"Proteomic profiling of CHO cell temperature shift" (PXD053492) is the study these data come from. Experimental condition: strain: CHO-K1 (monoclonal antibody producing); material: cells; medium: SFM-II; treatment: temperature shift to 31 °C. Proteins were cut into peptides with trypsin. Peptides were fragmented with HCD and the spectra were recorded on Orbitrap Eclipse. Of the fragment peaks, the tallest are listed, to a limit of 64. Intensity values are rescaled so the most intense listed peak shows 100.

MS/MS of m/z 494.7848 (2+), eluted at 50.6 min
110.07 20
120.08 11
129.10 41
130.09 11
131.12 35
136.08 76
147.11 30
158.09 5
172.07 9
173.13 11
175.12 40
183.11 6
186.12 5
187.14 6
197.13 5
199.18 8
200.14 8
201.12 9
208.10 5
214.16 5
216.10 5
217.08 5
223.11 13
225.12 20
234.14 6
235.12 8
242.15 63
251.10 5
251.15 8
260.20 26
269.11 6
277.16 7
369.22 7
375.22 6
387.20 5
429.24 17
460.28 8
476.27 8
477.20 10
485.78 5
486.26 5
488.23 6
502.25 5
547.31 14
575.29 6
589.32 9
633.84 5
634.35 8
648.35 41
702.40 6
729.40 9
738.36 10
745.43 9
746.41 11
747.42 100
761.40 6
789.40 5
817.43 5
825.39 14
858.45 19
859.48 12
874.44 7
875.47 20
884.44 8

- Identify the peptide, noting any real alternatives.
  IQVTATDLK - almost certain, 99%

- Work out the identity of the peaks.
  129.10 (y1-H2O); 130.09 (y1-NH3); 147.11 (y1); 173.13 (int. VT-CO); 183.11 (int. VT-H2O); 201.12 (int. VT); 214.16 (a2); 217.08 (int. TD); 225.12 (b2-NH3); 242.15 (b2); 260.20 (y2); 375.22 (y3); 429.24 (y8-H2O++); 476.27 (y4); 485.78 (precursor-H2O++); 547.31 (y5); 648.35 (y6); 747.42 (y7); 858.45 (y8-NH3); 875.47 (y8)

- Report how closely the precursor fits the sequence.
  The deviation from the calculated m/z of 494.7873 is -5.1 ppm.

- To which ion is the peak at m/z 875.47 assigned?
  m/z 875.47 corresponds to y8, i.e. the last 8 residues (QVTATDLK), charge 1+.

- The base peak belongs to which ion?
  Assignment for m/z 747.42: y7, i.e. the last 7 residues (VTATDLK), charge 1+.